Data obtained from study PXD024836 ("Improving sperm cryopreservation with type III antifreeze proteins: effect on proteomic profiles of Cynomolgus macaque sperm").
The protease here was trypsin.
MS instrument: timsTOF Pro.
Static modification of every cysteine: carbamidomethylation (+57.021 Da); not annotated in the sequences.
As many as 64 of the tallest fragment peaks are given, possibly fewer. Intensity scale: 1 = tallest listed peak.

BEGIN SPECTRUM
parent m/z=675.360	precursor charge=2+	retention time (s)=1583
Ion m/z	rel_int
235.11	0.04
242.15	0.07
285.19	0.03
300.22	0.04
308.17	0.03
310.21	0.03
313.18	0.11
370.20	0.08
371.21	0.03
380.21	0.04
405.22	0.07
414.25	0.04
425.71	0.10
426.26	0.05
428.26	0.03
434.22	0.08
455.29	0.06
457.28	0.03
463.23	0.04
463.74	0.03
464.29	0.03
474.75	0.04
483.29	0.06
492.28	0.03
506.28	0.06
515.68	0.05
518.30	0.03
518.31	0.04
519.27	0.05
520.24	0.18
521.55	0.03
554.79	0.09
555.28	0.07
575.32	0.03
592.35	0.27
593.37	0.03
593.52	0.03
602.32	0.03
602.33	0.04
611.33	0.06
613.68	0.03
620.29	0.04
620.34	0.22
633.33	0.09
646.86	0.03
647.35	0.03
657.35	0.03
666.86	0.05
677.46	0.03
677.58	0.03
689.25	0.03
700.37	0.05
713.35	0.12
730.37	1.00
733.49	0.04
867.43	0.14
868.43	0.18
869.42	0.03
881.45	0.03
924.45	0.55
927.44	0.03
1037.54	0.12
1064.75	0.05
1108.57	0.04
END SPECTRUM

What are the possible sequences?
{"GAIALGHPLGGSGSR": "very strong"}

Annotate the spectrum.
235.11 is internal HP; 242.15 is b3; 285.19 is a4; 308.17 is internal LGH; 313.18 is b4; 405.22 is internal LGHP; 425.71 is y9-17^2; 426.26 is b5; 434.22 is y9^2; 455.29 is a6; 463.23 is y5; 483.29 is b6; 519.27 is y11^2; 520.24 is y6; 554.79 is y12^2; 592.35 is a7; 602.33 is b7-18; 611.33 is y13^2; 620.34 is b7; 633.33 is y7; 646.86 is y14^2; 666.86 is prec-17^2; 713.35 is y8-17; 730.37 is y8; 867.43 is y9; 924.45 is y10; 1037.54 is y11; 1108.57 is y12

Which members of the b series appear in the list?
b3, b4, b5, b6 and b7.